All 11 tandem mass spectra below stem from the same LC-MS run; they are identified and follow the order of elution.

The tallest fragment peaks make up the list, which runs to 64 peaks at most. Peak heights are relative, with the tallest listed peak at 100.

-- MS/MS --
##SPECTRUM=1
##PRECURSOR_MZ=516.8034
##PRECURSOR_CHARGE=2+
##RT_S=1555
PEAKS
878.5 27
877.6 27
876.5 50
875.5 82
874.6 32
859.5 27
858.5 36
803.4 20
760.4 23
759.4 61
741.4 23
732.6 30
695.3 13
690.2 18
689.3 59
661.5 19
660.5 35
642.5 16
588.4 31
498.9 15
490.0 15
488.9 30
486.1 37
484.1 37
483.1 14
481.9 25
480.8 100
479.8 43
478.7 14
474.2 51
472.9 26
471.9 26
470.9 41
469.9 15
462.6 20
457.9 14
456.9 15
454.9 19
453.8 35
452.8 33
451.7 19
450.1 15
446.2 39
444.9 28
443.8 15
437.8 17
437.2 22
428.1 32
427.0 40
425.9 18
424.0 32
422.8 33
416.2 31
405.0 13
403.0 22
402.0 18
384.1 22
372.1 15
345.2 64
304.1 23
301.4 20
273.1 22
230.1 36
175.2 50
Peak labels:
* 175.2 = y1
* 301.4 = b1
* 372.1 = b2
* 660.5 = b5
* 732.6 = y7
* 741.4 = b6-H2O
* 759.4 = b6
* 760.4 = b6 isotope
* 858.5 = b7
Ranked matches: {"(tmt)-AANSSVVR": "98%"}
Precursor mass error: -0.4 ppm
Backbone bonds with an ion: 5 of 7
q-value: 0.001
Protein's organism: Pelagomonas calceolata

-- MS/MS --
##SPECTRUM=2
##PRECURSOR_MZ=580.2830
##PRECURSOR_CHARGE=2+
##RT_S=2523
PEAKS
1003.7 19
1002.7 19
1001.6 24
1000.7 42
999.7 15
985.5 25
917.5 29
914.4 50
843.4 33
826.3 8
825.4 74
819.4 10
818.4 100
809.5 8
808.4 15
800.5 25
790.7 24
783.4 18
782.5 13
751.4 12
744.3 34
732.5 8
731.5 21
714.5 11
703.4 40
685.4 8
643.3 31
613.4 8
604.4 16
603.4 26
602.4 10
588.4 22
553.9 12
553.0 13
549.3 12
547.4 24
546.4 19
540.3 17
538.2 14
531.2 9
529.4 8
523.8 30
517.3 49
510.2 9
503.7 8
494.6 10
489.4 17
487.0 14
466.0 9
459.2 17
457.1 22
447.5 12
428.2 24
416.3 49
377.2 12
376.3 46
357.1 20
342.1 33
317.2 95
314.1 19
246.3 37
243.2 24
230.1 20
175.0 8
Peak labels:
* 175.0 = y1
* 243.2 = b2
* 246.3 = y2
* 314.1 = a3
* 317.2 = y3
* 342.1 = b3
* 416.3 = y4
* 457.1 = b4
* 517.3 = y5
* 523.8 = y10²⁺
* 588.4 = y6
* 643.3 = b6
* 685.4 = y7-H2O
* 703.4 = y7
* 744.3 = b7
* 818.4 = y8
* 819.4 = y8 isotope
* 825.4 = b8-H2O
* 826.3 = b8-H2O isotope
* 843.4 = b8
* 914.4 = b9
* 917.5 = y9
* 985.5 = b10
Ranked matches: {"(ac)-AEVDDATVAAR": "99%"}
Precursor mass error: -0.2 ppm
Backbone bonds with an ion: 10 of 10
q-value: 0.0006

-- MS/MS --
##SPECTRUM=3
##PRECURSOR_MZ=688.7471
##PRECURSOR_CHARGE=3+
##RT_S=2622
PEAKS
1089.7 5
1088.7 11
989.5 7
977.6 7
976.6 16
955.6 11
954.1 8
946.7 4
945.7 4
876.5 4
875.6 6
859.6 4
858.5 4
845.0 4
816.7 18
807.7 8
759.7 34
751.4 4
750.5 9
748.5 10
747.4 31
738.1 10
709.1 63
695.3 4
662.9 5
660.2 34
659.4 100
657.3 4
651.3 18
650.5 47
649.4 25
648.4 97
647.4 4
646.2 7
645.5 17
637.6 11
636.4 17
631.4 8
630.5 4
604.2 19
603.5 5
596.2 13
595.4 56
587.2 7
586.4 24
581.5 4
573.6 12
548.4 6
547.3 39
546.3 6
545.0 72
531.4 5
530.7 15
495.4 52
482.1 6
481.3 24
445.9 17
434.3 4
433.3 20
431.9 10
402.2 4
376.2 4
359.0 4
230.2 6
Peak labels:
* 376.2 = y1
* 402.2 = b3²⁺
* 433.3 = y2
* 434.3 = y2 isotope
* 445.9 = b4²⁺
* 495.4 = b5²⁺
* 545.0 = b6²⁺
* 547.3 = y3
* 548.4 = y3 isotope
* 586.4 = b7-H2O²⁺
* 595.4 = b7²⁺
* 630.5 = y4-H2O
* 631.4 = y10²⁺ or y4-NH3
* 648.4 = y4
* 649.4 = y4 isotope
* 650.5 = b8-H2O²⁺
* 659.4 = b8²⁺
* 709.1 = b9²⁺
* 747.4 = y5
* 748.5 = y5 isotope
* 750.5 = b10-H2O²⁺
* 759.7 = b10²⁺
* 816.7 = b11²⁺
* 845.0 = b12²⁺
* 875.6 = y6
* 876.5 = y6 isotope
* 976.6 = y7
* 977.6 = y7 isotope
* 989.5 = b5
* 1088.7 = b6
* 1089.7 = b6 isotope
Ranked matches: {"(tmt)-K(tmt)ESSVVTQVTNGK(tmt)": "99%"}
Precursor mass error: -0.0 ppm
Backbone bonds with an ion: 10 of 12
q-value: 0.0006

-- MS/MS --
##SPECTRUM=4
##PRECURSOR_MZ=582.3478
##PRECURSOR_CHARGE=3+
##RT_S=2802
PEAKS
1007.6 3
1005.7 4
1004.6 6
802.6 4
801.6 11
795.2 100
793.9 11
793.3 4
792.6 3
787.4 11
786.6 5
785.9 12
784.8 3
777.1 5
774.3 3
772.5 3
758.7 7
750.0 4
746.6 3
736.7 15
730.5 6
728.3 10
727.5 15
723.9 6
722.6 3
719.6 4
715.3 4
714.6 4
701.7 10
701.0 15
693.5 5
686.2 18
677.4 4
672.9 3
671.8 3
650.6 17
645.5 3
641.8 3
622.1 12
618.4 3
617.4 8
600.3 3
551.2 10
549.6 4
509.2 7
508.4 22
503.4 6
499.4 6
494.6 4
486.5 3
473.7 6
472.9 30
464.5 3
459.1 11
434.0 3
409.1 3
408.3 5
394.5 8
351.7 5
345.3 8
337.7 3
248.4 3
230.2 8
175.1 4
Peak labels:
* 175.1 = y1
* 345.3 = b1
* 472.9 = b4²⁺
* 503.4 = y5
* 508.4 = b5²⁺
* 617.4 = y6
* 618.4 = y6 isotope
* 622.1 = b7²⁺
* 650.6 = b8²⁺
* 686.2 = b9²⁺
* 701.0 = y11²⁺
* 727.5 = b10-H2O²⁺
* 730.5 = y7
* 736.7 = b10²⁺
* 785.9 = b11²⁺
* 787.4 = a3
* 801.6 = y8
* 802.6 = y8 isotope
Ranked matches: {"(tmt)-DK(tmt)LEALNGATVR": "99%"}
Precursor mass error: -1.9 ppm
Backbone bonds with an ion: 9 of 11
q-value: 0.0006
Protein's organism: Pelagomonas calceolata

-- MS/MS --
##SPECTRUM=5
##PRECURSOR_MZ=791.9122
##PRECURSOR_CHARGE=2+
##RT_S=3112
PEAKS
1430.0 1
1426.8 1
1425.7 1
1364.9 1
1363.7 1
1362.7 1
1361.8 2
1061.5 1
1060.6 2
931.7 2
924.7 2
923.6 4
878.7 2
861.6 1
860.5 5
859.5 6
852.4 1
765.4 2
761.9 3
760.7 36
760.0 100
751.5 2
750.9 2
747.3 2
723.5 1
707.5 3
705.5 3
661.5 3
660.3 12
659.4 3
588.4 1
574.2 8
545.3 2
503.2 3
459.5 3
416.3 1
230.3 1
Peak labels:
* 545.3 = b2
* 660.3 = b3
* 661.5 = b3 isotope
* 705.5 = y4-H2O
* 923.6 = y6
* 924.7 = y6 isotope
* 1060.6 = b7
* 1061.5 = b7 isotope
Ranked matches: {"(tmt)-WEDSIAEM(ox)K(tmt)": "90%"}
Precursor mass error: -1.0 ppm
Backbone bonds with an ion: 3 of 8
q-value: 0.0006
Protein's organism: Pelagomonas calceolata

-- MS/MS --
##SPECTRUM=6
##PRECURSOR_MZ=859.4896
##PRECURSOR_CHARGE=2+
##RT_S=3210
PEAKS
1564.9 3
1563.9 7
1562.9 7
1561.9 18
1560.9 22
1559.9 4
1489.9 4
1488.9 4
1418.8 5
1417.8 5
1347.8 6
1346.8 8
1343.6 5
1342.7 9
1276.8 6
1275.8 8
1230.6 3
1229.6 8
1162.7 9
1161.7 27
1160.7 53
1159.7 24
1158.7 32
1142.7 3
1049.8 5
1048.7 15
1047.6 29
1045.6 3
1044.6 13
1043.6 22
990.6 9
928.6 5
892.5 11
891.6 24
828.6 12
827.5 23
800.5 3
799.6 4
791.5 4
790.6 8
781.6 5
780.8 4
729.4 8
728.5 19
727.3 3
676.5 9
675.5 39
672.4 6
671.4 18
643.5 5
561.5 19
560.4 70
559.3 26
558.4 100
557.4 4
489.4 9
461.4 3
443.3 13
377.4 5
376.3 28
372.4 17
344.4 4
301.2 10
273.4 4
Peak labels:
* 273.4 = a1
* 301.2 = b1
* 344.4 = a2
* 372.4 = b2
* 376.3 = y1
* 377.4 = y1 isotope
* 443.3 = b3
* 489.4 = y2
* 558.4 = b4
* 559.3 = b4 isotope
* 560.4 = y3
* 561.5 = y3 isotope
* 643.5 = a5
* 671.4 = b5
* 672.4 = b5 isotope
* 675.5 = y4
* 676.5 = y4 isotope
* 728.5 = b6
* 729.4 = b6 isotope
* 790.6 = y5
* 791.5 = y5 isotope
* 799.6 = a7
* 827.5 = b7
* 828.6 = b7 isotope
* 891.6 = y6
* 892.5 = y6 isotope
* 928.6 = b8
* 990.6 = y7
* 1043.6 = b9
* 1044.6 = b9 isotope
* 1047.6 = y8
* 1048.7 = y8 isotope
* 1142.7 = y9-H2O
* 1158.7 = b10
* 1159.7 = b10 isotope
* 1160.7 = y9
* 1161.7 = y9 isotope
* 1229.6 = b11
* 1230.6 = b11 isotope
* 1275.8 = y10
* 1276.8 = y10 isotope
* 1342.7 = b12
* 1343.6 = b12 isotope
* 1346.8 = y11
* 1347.8 = y11 isotope
* 1417.8 = y12
* 1418.8 = y12 isotope
Ranked matches: {"(tmt)-AAADLGVTDDALK(tmt)": "99%"}
Precursor mass error: -1.0 ppm
Backbone bonds with an ion: 12 of 12
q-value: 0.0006
Protein's organism: Pelagomonas calceolata

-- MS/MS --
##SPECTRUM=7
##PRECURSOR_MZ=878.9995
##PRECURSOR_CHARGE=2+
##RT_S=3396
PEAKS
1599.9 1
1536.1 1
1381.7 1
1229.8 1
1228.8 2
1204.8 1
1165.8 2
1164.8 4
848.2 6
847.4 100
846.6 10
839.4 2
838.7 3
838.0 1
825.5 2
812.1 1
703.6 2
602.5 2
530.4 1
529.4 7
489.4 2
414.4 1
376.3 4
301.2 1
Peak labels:
* 301.2 = b1
* 376.3 = y1
* 414.4 = b2
* 489.4 = y2
* 529.4 = b3
* 530.4 = b3 isotope
* 602.5 = y3
* 703.6 = y4
* 1228.8 = y8
* 1229.8 = y8 isotope
* 1381.7 = b10
Ranked matches: {"(tmt)-ALDTM(ox)NYTLIK(tmt)": "90%"}
Precursor mass error: -0.1 ppm
Backbone bonds with an ion: 7 of 10
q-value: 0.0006

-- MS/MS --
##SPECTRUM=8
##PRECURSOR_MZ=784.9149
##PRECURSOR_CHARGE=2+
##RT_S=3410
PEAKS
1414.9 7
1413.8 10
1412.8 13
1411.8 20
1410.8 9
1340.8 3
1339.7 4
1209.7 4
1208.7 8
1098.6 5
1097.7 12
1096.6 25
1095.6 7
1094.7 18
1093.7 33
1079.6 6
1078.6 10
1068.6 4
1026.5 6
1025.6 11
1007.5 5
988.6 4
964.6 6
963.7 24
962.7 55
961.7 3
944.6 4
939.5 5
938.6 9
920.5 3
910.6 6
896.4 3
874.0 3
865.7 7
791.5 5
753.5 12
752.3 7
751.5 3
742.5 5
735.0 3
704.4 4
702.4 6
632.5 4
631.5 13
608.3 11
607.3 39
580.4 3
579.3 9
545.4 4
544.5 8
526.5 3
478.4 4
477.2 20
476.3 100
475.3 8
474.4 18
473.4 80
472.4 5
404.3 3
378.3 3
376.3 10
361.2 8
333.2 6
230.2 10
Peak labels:
* 361.2 = b1
* 376.3 = y1
* 473.4 = y2
* 474.4 = y2 isotope
* 476.3 = b2
* 477.2 = b2 isotope
* 544.5 = y3
* 545.4 = y3 isotope
* 579.3 = a3
* 607.3 = b3
* 608.3 = b3 isotope
* 631.5 = y4
* 632.5 = y4 isotope
* 704.4 = b4
* 791.5 = b5
* 865.7 = y6
* 910.6 = a6
* 920.5 = b6-H2O
* 938.6 = b6
* 939.5 = b6 isotope
* 944.6 = y7-H2O
* 962.7 = y7
* 963.7 = y7 isotope
* 1007.5 = b7-H2O
* 1025.6 = b7
* 1026.5 = b7 isotope
* 1068.6 = a8
* 1078.6 = b8-H2O
* 1093.7 = y8
* 1094.7 = y8 isotope
* 1096.6 = b8
* 1097.7 = b8 isotope
* 1208.7 = y9
* 1209.7 = y9 isotope
Ranked matches: {"(tmt)-MDMPSFSAPK(tmt)": "99%"}
Precursor mass error: +0.5 ppm
Backbone bonds with an ion: 9 of 9
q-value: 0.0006

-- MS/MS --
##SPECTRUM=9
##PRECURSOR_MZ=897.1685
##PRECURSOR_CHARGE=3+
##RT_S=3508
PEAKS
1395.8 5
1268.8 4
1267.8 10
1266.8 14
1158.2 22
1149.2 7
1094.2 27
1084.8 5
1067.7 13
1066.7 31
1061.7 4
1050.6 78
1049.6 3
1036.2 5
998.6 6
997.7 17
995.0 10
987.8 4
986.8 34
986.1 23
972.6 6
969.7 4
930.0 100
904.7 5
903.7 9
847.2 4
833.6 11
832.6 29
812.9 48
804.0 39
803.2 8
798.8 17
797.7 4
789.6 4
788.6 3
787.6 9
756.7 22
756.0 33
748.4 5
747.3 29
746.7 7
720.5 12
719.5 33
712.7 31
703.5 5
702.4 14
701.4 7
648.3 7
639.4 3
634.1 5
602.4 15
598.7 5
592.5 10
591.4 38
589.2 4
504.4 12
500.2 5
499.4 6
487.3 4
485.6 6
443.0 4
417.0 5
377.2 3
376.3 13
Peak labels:
* 376.3 = y1
* 377.2 = y1 isotope
* 417.0 = y5²⁺
* 499.4 = b7²⁺
* 504.4 = y2
* 591.4 = y3
* 592.5 = y3 isotope
* 602.4 = b3
* 634.1 = y9²⁺
* 701.4 = y4-H2O
* 702.4 = y4-NH3
* 712.7 = b11²⁺
* 719.5 = y4
* 720.5 = y4 isotope
* 756.0 = b12²⁺
* 787.6 = b5
* 788.6 = b5 isotope
* 789.6 = y12-H2O²⁺
* 798.8 = y12²⁺
* 812.9 = b13²⁺
* 832.6 = y5
* 833.6 = y5 isotope
* 847.2 = y13²⁺
* 903.7 = y6
* 904.7 = y6 isotope
* 930.0 = b15²⁺
* 969.7 = a7
* 986.1 = b16²⁺
* 997.7 = b7
* 998.6 = b7 isotope
* 1066.7 = y7
* 1067.7 = y7 isotope
* 1084.8 = b18-H2O²⁺
* 1266.8 = y9
* 1267.8 = y9 isotope
* 1395.8 = y10
Ranked matches: {"(tmt)-RTDGQPLPTVESIYALQSQK(tmt)": "99%"}
Precursor mass error: -0.6 ppm
Backbone bonds with an ion: 14 of 19
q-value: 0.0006
Protein's organism: Pelagomonas calceolata

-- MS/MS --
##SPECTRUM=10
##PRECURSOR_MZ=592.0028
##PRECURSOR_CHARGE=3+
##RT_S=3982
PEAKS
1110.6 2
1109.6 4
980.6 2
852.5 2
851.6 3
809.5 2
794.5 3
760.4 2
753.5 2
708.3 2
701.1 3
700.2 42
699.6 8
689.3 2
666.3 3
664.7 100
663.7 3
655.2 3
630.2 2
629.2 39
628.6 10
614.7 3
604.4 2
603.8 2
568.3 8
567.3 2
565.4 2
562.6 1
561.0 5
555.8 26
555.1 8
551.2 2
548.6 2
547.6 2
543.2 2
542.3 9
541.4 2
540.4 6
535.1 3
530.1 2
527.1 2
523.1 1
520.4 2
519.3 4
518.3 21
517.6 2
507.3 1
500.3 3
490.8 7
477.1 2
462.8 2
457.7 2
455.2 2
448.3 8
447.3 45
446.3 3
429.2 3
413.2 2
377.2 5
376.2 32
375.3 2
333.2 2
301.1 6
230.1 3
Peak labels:
* 301.1 = b1
* 376.2 = y1
* 377.2 = y1 isotope
* 447.3 = y2
* 448.3 = y2 isotope
* 455.2 = b3
* 490.8 = b7²⁺
* 518.3 = y3
* 519.3 = y3 isotope
* 540.4 = a4
* 555.8 = y7²⁺ or b8²⁺
* 568.3 = b4
* 629.2 = b9²⁺
* 664.7 = b10²⁺
* 700.2 = b11²⁺
* 794.5 = y5
* 851.6 = b6
* 852.5 = b6 isotope
* 980.6 = b7
Ranked matches: {"(tmt)-APGLPWEEFAAK(tmt)": "99%"}
Precursor mass error: -0.1 ppm
Backbone bonds with an ion: 8 of 11
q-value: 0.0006
Protein's organism: Pelagomonas calceolata

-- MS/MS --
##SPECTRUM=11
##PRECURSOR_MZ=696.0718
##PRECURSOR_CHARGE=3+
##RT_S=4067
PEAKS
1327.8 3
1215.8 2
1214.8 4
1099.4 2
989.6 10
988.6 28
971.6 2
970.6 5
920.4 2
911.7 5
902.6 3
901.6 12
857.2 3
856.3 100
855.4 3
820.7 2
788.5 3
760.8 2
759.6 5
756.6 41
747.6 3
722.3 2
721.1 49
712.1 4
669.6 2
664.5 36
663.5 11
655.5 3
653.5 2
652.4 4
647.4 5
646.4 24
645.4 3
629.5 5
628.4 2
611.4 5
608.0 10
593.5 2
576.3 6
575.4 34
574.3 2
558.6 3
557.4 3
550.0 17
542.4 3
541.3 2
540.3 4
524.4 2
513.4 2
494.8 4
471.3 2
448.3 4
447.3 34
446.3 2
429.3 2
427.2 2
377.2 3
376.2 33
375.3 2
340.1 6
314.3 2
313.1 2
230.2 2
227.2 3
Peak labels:
* 376.2 = y1
* 377.2 = y1 isotope
* 429.3 = y2-H2O
* 447.3 = y2
* 448.3 = y2 isotope
* 494.8 = b7²⁺
* 513.4 = b3
* 550.0 = y8²⁺
* 557.4 = y3-H2O
* 575.4 = y3
* 576.3 = y3 isotope
* 593.5 = y9²⁺
* 608.0 = b9²⁺
* 628.4 = y4-H2O
* 629.5 = y4-NH3
* 645.4 = a4
* 646.4 = y4
* 647.4 = y4 isotope
* 664.5 = b10²⁺
* 721.1 = b11²⁺
* 747.6 = b12-H2O²⁺
* 756.6 = b12²⁺
* 759.6 = y5
* 788.5 = b5
* 820.7 = b13²⁺
* 856.3 = b14²⁺
* 901.6 = b6
* 902.6 = b6 isotope
* 970.6 = b7-H2O
* 971.6 = b7-H2O isotope
* 988.6 = b7
* 989.6 = b7 isotope
* 1214.8 = b9
* 1215.8 = b9 isotope
* 1327.8 = b10
Ranked matches: {"(tmt)-VALC(cam)DLSPELLAQAK(tmt)": "99%"}
Precursor mass error: +1.3 ppm
Backbone bonds with an ion: 10 of 14
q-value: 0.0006

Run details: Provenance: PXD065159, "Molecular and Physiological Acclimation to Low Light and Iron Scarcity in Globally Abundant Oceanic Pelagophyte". Organism of origin: Pelagomonas calceolata. Cell pellets lysed, proteins reduced, alkylated, trypsin digested, C18 desalted, TMT10plex labelled with pooled reference channels, five sets fractionated by high-pH C18 and analysed on an LTQ Orbitrap Velos. Recorded for this sample: strain: CCMP1756; material: cells; medium: Aquil synthetic seawater; mixed conditions: iron replete, deplete and resupply at high and low light, day and night, plus pooled reference; fraction: 4. Enzyme: trypsin. The instrument in this experiment was LTQ Orbitrap Velos; ions were fragmented by CID. Expect fragment mass errors of up to 0.5 m/z.